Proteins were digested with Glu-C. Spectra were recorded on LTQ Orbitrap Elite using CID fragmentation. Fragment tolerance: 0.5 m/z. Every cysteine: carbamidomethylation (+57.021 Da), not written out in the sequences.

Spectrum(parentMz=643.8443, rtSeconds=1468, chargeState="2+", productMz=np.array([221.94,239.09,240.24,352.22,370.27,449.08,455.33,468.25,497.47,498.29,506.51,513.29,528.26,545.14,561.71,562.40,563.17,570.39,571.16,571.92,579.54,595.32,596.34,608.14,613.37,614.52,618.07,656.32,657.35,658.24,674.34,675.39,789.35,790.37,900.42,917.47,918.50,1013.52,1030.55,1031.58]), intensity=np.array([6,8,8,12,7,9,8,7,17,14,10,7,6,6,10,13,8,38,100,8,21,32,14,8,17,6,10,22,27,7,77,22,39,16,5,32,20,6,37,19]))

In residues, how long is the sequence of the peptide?
A total of 11 residues.

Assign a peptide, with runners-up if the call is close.
KQIKDQRGANE, probability 99%

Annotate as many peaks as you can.
674.34 y6, 789.35 y7, 917.47 y8, 1030.55 y9, 370.27 b3, 613.37 b5, 513.29 b9++, 570.39 b10++, 528.26 y5-H2O, 656.32 y6-H2O, 657.35 y6-NH3, 900.42 y8-NH3, 1013.52 y9-NH3, 239.09 b2-H2O, 240.24 b2-NH3, 352.22 b3-H2O, 595.32 b5-H2O, 614.52 b5 M+1, 658.24 y6-NH3 M+1, 675.39 y6 M+1, 790.37 y7 M+1, 918.50 y8 M+1, 1031.58 y9 M+1

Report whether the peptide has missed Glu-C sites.
None.

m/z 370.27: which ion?
m/z 370.27: b3, the first 3 residues (KQI), charge 1+.

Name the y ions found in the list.
y6, y7, y8 and y9.